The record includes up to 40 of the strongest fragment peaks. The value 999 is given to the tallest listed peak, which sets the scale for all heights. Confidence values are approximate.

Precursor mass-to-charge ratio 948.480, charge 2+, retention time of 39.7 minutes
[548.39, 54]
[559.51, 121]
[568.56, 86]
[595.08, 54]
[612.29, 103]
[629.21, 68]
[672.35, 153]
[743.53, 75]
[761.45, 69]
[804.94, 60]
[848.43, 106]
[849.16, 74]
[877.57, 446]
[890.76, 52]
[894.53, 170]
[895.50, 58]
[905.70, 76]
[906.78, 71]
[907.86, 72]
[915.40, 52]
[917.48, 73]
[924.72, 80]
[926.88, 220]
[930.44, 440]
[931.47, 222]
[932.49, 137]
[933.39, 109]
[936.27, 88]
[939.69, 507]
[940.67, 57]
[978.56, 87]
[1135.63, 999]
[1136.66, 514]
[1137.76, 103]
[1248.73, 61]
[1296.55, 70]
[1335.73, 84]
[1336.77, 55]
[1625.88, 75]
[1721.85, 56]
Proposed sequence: SLSSGESLPGSPTHSLSPR (prob. 0.99)
Mods: none
Chemical formula: C79H130N24O30
Share of listed intensity explained: 58%
Bond coverage: 8 of 18
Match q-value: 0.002
Protein match: Microtubule-associated serine/threonine-protein kinase 4 (Mast4, Q811L6)
Position in protein: 1288-1306
Protein's organism: Mus musculus
Neutral mass: 1894.945 Da
Interpreted peaks: y5+ or y11-H2O++ 559.51 | y11++ 568.56 | b8-H2O+ 743.53 | b8+ 761.45 | y16++ 804.94 | y17++ 848.43 | y8-NH3+ 877.57 | y8+ 894.53 | y8+ 13C 895.50 | b10+ 915.40 | precursor-H2O++ 939.69 | y11+ 1135.63 | y11+ 13C 1136.66 | y12+ 1248.73 | y13+ 1335.73 | y13+ 13C 1336.77 | b18+ 1721.85

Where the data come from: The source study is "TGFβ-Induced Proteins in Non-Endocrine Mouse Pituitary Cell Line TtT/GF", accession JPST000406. The specimen is from Mus musculus. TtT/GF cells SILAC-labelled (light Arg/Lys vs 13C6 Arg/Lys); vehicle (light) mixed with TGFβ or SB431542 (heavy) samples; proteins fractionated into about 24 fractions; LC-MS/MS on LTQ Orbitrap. Experimental condition: strain: TtT/GF; material: cultured cells; silac mix: vehicle (light) and TGFβ (heavy); fraction: fraction 14. Protein digestion was performed with trypsin. Mass spectrometer: LTQ Orbitrap. Fragment tolerance: 0.5 m/z.